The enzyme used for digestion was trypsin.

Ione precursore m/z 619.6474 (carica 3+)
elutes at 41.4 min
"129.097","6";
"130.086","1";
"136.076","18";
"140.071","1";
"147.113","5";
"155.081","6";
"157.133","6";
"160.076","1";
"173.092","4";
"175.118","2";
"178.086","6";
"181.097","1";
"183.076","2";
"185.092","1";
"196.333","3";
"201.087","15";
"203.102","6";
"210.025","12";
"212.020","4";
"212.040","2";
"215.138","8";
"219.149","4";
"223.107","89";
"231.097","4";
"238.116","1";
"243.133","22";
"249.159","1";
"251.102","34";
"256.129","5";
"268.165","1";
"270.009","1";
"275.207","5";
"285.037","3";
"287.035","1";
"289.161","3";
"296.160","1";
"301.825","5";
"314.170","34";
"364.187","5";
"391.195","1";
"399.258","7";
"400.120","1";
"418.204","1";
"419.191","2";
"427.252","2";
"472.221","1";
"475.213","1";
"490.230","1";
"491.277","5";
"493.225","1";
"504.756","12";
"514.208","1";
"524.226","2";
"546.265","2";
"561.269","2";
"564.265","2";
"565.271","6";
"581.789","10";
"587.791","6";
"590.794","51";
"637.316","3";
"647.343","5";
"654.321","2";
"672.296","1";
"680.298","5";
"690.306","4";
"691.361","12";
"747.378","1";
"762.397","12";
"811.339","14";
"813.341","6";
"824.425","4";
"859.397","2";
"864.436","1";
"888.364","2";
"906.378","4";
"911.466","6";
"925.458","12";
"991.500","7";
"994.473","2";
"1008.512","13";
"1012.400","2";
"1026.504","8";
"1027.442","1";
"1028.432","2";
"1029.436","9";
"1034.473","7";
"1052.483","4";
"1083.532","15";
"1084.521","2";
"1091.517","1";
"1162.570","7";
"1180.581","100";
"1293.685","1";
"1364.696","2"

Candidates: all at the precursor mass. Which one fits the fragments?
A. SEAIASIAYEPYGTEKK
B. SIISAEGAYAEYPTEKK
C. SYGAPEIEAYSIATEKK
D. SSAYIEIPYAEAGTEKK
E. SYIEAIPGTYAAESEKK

(E)

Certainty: 0.99
Interpreted peaks:
y1-NH3	130.086
immonium Y	136.076
y1	147.113
internal PG	155.081
internal EA-CO	173.092
internal EA-H2O	183.076
internal EA	201.087
internal IE-CO	215.138
a2	223.107
internal PGT-H2O	238.116
internal IE	243.133
b2	251.102
internal PGT	256.129
internal IPG	268.165
y2	275.207
internal IEA-H2O	296.160
internal IEA	314.170
b3	364.187
internal PGTY	419.191
internal IEAI	427.252
b4-H2O	475.213
internal PGTYA	490.230
y4	491.277
b4	493.225
y9-H2O²⁺	504.756
internal PGTYAA	561.269
b5	564.265
y11-H2O²⁺	581.789
y11²⁺	590.794
y12²⁺	647.343
y6	691.361
y14²⁺	747.378
y7	762.397
y8	925.458
y9-H2O	1008.512
y9	1026.504
y10	1083.532
y11-H2O	1162.570
y11	1180.581
y13	1364.696